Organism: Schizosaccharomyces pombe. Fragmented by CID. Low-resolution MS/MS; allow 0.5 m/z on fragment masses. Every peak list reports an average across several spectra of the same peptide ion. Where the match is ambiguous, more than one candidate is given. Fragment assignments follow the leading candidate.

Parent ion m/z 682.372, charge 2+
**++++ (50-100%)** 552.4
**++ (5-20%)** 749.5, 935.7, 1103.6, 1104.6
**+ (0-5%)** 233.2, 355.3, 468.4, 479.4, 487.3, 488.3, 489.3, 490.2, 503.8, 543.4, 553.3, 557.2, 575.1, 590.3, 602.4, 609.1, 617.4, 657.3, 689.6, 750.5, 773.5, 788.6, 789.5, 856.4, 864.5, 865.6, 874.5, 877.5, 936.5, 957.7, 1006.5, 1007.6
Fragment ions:
- y4, 487.3
- y5 +D, 602.4
- y6 +F, 749.5
- y7 +D, 864.5
- y8^2 +A, 468.4
- y9 +A, 1006.5
- y10 +P, 1103.6
- y10^2, 552.4
- y11^2 +L, 609.1
- y10-H2O^2, 543.4
- a2, 233.2
- y6 13C, 750.5
- y7 13C, 865.6
- y9 13C, 1007.6
- y10 13C, 1104.6
Candidate peptides:
* FLPAADFDAIRK (0.99)
Matched intensity: 75%
Order not fixed by the main ion series: A9-K12